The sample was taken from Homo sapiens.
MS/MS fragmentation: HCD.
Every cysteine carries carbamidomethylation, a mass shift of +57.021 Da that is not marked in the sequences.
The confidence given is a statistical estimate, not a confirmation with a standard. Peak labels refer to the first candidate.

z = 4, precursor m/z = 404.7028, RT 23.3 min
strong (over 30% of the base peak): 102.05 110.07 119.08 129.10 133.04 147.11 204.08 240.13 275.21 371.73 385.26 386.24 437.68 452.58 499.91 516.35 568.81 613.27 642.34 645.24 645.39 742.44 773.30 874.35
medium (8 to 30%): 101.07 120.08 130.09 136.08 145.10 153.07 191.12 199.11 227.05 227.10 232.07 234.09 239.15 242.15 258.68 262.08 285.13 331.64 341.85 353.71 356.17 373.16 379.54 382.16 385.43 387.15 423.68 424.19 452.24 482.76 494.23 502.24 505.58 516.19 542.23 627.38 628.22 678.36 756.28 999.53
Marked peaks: y1 = 147.11, y2 = 275.21, y4 = 516.35, y4^2 = 258.68, y5 = 645.39, y6 = 742.44, y6^2 = 371.73, y9^2 = 568.81, y9^3 = 379.54, y10^2 = 642.34, y11^3 = 452.24, y12^3 = 505.58, b2 = 262.08, b7 = 874.35, b7^2 = 437.68, y1-H2O = 129.10, y1-NH3 = 130.09, y3-H2O = 385.26, y3-NH3 = 386.24, y5-H2O = 627.38, a2 = 234.09, int. PE-CO = 199.11, int. CA-CO = 204.08, int. PE = 227.10, int. CA = 232.07, int. LQ = 242.15, int. FH = 285.13, int. AFH = 356.17, int. FHEQ = 542.23, Q immonium = 101.07, E immonium = 102.05, H immonium = 110.07, F immonium = 120.08, C(cam) immonium = 133.04, y11^3+i = 452.58
Candidate: TCAFHEQPELQKK
Reliability: 99%
Mods: only the fixed ones; Formula: C70H110N20O22S; Calculated mass: 1614.7824 Da; Precursor neutral mass: 1614.782 Da; Residues the ladder does not order: H5-Q7, L10-Q11